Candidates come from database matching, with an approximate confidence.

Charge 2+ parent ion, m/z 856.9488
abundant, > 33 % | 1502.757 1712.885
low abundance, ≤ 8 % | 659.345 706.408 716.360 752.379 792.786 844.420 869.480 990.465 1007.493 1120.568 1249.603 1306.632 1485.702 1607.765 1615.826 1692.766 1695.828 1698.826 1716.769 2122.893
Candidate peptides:
1. PIPVGELYQGQDIQR	0.99
Modified residues: none | Chemical formula: C76H121N21O24 | Precursor error: -3.7 ppm | Matched intensity: 91% | Source protein: BRO domain-containing protein 1 (PDIGIT_LOCUS10286, A0A9W4XX71)
Fragment matches:
- 659.345: y5
- 716.360: y6
- 844.420: y7
- 1007.493: y8
- 1120.568: y9
- 1249.603: y10
- 1306.632: y11
- 1502.757: y13
- 1615.826: y14
- 706.408: b7
- 869.480: b8
- 990.465: y8-NH3
- 1485.702: y13-NH3
- 1712.885: parent

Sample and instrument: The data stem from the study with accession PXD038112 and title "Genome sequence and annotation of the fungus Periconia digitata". Source species: Periconia digitata. The sample: strain: Y3 (CNCM I-4278); material: mycelium. The peptides come from proteins digested with trypsin. Measured on timsTOF Pro.